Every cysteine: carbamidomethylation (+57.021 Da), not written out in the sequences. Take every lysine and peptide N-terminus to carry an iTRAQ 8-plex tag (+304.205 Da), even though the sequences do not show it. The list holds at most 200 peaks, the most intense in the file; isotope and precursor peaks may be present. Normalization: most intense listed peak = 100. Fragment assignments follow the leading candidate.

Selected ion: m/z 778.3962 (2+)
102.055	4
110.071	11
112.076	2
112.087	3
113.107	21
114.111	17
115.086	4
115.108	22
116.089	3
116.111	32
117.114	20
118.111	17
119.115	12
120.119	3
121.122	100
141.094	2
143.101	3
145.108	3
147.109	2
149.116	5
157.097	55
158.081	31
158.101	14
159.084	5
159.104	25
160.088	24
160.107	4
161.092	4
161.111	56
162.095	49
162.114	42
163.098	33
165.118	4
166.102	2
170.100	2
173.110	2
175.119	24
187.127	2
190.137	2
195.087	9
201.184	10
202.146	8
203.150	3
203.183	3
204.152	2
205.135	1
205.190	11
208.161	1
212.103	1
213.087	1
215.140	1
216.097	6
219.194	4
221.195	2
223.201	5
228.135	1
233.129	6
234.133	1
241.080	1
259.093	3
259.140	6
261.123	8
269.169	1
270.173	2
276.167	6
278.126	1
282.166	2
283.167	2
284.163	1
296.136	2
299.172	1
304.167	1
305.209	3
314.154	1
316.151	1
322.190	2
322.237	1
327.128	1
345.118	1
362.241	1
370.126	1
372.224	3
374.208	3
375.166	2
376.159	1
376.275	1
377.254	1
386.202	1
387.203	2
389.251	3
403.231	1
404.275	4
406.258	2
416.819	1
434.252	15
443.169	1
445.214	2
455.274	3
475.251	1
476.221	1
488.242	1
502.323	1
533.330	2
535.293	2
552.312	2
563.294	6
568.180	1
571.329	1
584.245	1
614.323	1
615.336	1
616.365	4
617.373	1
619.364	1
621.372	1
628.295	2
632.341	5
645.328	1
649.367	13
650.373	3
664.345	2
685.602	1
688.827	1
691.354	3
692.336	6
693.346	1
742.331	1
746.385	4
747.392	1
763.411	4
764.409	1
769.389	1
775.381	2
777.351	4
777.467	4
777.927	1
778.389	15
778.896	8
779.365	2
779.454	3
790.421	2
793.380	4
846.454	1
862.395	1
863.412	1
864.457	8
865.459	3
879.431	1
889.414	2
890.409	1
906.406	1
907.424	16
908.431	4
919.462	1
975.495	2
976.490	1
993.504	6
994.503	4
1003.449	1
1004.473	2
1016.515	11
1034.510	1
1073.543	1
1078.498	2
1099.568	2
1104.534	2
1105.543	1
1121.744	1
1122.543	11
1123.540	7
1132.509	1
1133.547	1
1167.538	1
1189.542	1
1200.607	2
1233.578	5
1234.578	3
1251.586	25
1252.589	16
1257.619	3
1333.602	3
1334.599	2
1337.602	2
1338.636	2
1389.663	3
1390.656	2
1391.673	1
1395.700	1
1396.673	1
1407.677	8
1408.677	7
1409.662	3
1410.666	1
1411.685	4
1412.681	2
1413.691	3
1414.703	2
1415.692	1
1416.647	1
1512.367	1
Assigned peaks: 175.119 (y1 +R), 276.167 (y2 +T), 389.251 (y3 +I), 552.312 (y4 +Y), 649.367 (y5 +P), 763.411 (y6 +N), 864.457 (y7 +T), 993.504 (y8 +E), 1122.543 (y9 +E), 434.252 (b1 +Q[Deamidated]), 563.294 (b2 +E), 692.336 (b3 +E), 793.380 (b4 +T), 907.424 (b5 +N), 1004.473 (b6 +P), 1167.538 (b7 +Y), 259.140 (y2-NH3), 372.224 (y3-NH3), 632.341 (y5-NH3), 746.385 (y6-NH3), 846.454 (y7-H2O), 975.495 (y8-H2O), 488.242 (y8-H2O++), 1104.534 (y9-H2O), 775.381 (b4-H2O), 889.414 (b5-H2O), 406.258 (a1), 535.293 (a2), 664.345 (a3), 879.431 (a5), 976.490 (a6), 769.389 (precursor-H2O++), 374.208 (int. PYI), 375.166 (int. NPY), 102.055 (imm E), 112.087 (imm R-NH3), 113.107 (reporter ion), 114.111 (reporter ion), 115.108 (reporter ion), 116.111 (reporter ion), 117.114 (reporter ion), 118.111 (reporter ion), 119.115 (reporter ion), 120.119 (reporter ion), 121.122 (reporter ion), 650.373 (y5 13C), 747.392 (y6-NH3 13C), 764.409 (y6 13C), 865.459 (y7 13C), 908.431 (b5 13C), 994.503 (y8 13C), 1105.543 (y9-H2O 13C), 1123.540 (y9 13C)
Putative peptide: Q[Deamidated]EETNPYITR
Estimated probability: 99%
Next best: none
Modified residues: deamidation on Q1
Elemental formula: C60[13C]7H106N17[15N]O24
Calculated monoisotopic mass: 1554.7833 Da
Error: -3.5 ppm
Explained intensity: 38%
Bond coverage: 9 of 9
Organism: Phaeodactylum tricornutum
Precursor neutral mass: 1554.778 Da

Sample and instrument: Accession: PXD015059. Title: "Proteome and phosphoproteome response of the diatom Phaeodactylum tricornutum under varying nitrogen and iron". Taxon: Phaeodactylum tricornutum. Recorded for this sample: material: cells. Protein digestion was performed with trypsin. Spectra were acquired on LTQ Orbitrap Velos.